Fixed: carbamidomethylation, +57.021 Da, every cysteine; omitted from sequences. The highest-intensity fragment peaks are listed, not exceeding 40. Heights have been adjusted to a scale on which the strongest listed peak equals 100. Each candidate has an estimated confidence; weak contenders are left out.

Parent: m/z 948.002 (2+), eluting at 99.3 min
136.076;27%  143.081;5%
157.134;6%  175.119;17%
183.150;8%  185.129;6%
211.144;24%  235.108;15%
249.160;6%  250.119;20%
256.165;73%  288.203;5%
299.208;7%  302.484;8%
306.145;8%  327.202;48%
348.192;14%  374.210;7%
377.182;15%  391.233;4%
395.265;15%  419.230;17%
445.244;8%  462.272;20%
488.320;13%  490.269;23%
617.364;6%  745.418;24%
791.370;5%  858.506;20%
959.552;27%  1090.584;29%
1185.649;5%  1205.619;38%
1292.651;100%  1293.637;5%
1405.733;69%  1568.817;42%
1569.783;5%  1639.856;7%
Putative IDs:
1) AALAYLSDMTIQESILR | confident, 99%
PTMs: none
Chemical formula: C83H139N21O27S
Calculated mass: 1893.9870 Da
Share of listed intensity explained: 76%
Order taken from the database: S14-I15
Peak assignments:
175.119: y(1) +R
288.203: y(2) +L
488.320: y(4) +SI
617.364: y(5) +E
745.418: y(6) +Q
858.506: y(7) +I
959.552: y(8) +T
1090.584: y(9) +M
1205.619: y(10) +D
1292.651: y(11) +S
1405.733: y(12) +L
143.081: b(2) +AA
256.165: b(3) +L
327.202: b(4) +A
490.269: b(5) +Y
299.208: a(4)
462.272: a(5)
157.134: int(AL-CO)
185.129: int(AL)
235.108: int(AY)
348.192: int(LAY)
419.230: int(ALAY)
136.076: immonium Y

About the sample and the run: Species of origin: Microbacterium sp. Recorded for this sample: strain: HG3. Cleaved with trypsin. Acquisition instrument: Q Exactive HF.